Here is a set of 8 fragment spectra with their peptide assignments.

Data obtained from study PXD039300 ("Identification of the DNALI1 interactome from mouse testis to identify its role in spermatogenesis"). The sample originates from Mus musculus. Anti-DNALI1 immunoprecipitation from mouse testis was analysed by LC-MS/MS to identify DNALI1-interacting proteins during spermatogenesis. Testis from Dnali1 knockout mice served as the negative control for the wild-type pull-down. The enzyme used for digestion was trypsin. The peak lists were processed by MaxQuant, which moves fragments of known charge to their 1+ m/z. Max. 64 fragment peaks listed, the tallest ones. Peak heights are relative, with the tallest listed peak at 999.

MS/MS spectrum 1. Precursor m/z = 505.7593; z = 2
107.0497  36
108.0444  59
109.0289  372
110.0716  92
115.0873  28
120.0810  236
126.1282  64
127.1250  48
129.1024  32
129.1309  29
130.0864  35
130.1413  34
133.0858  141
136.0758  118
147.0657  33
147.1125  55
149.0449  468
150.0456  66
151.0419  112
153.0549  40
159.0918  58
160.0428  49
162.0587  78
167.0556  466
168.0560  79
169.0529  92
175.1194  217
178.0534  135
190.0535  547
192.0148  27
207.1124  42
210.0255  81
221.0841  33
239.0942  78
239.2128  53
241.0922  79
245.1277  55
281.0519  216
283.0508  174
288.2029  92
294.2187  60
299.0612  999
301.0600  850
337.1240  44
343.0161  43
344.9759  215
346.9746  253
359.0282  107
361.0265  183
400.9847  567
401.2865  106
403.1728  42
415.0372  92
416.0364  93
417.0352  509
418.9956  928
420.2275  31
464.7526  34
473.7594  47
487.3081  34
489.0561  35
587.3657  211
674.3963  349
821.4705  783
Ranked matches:
- [Acetyl]-M[Oxidation]FSWLLR 0.98
Chemical formula: C48H71N11O11S
Fragment ions:
mz,ion
120.0810,imm F
159.0918,imm W
162.0587,a1
175.1194,y1
190.0535,b1
288.2029,y2
337.1240,b2
401.2865,y3
473.7594,parent-CH4SO 2+
587.3657,y4
674.3963,y5
821.4705,y6

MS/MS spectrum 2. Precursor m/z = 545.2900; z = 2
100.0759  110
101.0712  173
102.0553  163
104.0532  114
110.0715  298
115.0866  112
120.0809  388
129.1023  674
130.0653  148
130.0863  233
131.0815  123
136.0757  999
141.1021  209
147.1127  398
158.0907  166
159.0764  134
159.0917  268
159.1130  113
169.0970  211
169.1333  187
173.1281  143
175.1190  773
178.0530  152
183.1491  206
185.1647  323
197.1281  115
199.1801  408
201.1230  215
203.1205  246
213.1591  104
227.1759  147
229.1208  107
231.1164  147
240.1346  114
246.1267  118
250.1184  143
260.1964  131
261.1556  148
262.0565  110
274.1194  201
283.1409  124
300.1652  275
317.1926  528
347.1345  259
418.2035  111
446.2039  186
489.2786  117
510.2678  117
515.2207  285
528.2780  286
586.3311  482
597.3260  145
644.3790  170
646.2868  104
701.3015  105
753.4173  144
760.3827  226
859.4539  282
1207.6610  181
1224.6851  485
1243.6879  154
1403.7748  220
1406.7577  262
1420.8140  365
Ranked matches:
- VGAMSAEVLGR 0.90
Chemical formula: C45H80N14O15S
Fragment ions:
mz,ion
102.0553,imm E
104.0532,imm M
129.1023,a2
158.0907,y1-NH3
175.1190,y1
446.2039,b5
644.3790,y6
646.2868,b7

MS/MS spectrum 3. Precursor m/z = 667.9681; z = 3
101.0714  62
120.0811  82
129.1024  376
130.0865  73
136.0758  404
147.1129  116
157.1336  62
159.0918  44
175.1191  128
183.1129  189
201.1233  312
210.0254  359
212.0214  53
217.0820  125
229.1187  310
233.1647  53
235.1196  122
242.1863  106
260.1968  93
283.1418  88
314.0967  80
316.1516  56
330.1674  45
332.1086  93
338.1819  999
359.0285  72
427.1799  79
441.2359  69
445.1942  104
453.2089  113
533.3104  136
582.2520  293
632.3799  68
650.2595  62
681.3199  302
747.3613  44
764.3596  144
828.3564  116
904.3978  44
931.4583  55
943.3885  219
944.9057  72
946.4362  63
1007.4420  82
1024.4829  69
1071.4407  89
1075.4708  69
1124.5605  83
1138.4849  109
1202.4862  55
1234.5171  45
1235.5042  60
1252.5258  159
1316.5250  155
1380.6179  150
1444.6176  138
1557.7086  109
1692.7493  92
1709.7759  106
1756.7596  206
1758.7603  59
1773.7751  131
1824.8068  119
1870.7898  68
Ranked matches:
- LDSELKNMQDM[Oxidation]VEDYR 0.99
Chemical formula: C82H132N22O32S2
Fragment ions:
mz,ion
101.0714,imm Q
136.0758,imm Y
175.1191,y1
201.1233,a2
217.0820,int SE
229.1187,b2
242.1863,int LK
314.0967,int DSE-H2O
316.1516,b3
330.1674,int SEL
332.1086,int DSE
338.1819,y2
427.1799,b4-H2O
445.1942,b4
453.2089,y3
582.2520,y4
650.2595,y10-NH3 2+
681.3199,y5
764.3596,y6-CH4SO
828.3564,y6
931.4583,b8
943.3885,y7
944.9057,y15 2+
1007.4420,y8-CH4SO
1071.4407,y8
1138.4849,y9-CH4SO
1202.4862,y9
1252.5258,y10-CH4SO
1316.5250,y10
1380.6179,y11-CH4SO
1444.6176,y11
1557.7086,y12
1709.7759,y14-CH4SO
1756.7596,y14-NH3
1773.7751,y14
1824.8068,y15-CH4SO
1870.7898,y15-H2O

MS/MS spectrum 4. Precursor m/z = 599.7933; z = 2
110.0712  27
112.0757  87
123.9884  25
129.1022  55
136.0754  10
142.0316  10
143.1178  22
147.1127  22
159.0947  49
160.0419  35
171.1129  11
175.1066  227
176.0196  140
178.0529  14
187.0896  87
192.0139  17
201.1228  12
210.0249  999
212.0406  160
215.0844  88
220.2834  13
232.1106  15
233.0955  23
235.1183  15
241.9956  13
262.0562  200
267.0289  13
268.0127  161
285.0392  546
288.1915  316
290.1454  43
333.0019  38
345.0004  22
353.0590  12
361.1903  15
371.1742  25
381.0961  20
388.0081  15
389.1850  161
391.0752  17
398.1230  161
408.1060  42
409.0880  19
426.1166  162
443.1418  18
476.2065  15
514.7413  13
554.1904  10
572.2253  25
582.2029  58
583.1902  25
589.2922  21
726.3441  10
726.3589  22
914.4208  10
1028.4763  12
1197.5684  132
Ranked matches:
- GLNSTHIADDR 0.90
Chemical formula: C48H79N17O19
Fragment ions:
mz,ion
110.0712,imm H
143.1178,a2
171.1129,b2
290.1454,y2
476.2065,y4
514.7413,y9 2+
589.2922,y5
726.3589,y6
914.4208,y8
1028.4763,y9

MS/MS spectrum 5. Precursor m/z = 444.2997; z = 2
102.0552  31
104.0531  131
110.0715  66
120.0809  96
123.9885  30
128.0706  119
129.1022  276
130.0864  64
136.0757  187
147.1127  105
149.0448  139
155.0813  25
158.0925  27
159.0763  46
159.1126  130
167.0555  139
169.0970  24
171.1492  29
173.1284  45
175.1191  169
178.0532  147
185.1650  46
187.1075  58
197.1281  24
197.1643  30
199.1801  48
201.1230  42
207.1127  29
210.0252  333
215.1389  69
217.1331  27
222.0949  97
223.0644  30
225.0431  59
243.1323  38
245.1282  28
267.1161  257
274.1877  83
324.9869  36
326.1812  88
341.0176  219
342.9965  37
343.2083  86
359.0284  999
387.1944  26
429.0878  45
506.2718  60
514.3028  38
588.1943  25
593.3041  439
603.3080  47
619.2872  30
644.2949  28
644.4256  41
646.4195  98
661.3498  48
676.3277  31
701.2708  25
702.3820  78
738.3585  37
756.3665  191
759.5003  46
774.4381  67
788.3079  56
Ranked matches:
- KIITVSVK 0.90
Chemical formula: C41H78N10O11
Fragment ions:
mz,ion
129.1022,y1-H2O
130.0864,y1-NH3
147.1127,y1
646.4195,y6
759.5003,y7

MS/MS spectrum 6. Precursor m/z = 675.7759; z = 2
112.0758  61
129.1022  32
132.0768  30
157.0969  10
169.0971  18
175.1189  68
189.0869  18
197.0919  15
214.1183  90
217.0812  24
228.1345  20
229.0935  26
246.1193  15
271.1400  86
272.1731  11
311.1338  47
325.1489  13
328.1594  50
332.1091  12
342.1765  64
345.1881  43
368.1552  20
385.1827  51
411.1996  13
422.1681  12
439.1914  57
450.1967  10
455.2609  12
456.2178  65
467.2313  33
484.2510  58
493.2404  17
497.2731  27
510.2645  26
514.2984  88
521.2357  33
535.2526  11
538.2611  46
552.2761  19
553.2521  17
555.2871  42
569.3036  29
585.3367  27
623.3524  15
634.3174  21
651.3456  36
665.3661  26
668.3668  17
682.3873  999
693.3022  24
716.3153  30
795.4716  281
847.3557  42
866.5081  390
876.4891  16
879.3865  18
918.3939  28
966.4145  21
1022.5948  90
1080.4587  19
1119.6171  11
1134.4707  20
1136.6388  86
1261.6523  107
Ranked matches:
- SEDTAMYFC[Carbamidomethyl]AR 0.90
Chemical formula: C56H83N15O20S2
Fragment ions:
mz,ion
175.1189,y1
189.0869,a2
217.0812,b2
332.1091,b3
553.2521,y4
716.3153,y5
847.3557,y6
918.3939,y7
1134.4707,y9

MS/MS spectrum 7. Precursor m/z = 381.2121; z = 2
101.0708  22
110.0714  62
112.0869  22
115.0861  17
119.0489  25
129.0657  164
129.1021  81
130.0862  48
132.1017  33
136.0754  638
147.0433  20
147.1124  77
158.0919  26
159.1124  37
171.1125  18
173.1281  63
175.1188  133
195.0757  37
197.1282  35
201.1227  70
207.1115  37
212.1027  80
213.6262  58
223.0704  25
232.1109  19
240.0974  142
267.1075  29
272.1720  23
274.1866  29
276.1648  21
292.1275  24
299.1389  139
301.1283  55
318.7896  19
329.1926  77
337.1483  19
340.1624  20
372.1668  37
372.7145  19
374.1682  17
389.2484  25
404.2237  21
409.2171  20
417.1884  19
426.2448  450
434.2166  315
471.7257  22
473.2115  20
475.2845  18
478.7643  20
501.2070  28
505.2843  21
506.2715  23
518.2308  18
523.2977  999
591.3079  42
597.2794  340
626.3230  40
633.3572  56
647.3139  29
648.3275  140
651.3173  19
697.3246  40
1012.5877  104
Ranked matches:
- LGSDLTR 0.90
Chemical formula: C31H56N10O12
Fragment ions:
mz,ion
112.0869,imm R-NH3
158.0919,y1-NH3
171.1125,b2
175.1188,y1
276.1648,y2
389.2484,y3
591.3079,y5
648.3275,y6

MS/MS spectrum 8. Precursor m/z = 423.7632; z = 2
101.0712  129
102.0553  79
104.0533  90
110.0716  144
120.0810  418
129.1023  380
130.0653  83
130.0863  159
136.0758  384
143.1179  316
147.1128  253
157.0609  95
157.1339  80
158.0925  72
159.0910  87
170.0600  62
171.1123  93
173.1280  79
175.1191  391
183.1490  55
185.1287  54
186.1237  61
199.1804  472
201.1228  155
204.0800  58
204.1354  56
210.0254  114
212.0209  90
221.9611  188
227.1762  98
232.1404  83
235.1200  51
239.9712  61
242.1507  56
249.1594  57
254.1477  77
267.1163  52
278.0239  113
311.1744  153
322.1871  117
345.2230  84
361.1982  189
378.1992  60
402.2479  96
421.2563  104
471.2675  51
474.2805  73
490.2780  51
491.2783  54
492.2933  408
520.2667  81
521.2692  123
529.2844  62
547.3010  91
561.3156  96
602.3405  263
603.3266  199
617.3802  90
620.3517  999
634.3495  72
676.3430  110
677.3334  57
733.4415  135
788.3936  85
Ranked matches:
- LLQAVFR 0.90
- ILQAFVR 0.05
Chemical formula: C40H67N11O9
Fragment ions under the best match:
mz,ion
101.0712,imm Q
120.0810,imm F
158.0925,y1-NH3
175.1191,y1
199.1804,a2
227.1762,b2
322.1871,y2
421.2563,y3
474.2805,y4-H2O
492.2933,y4
603.3266,y5-NH3
620.3517,y5
733.4415,y6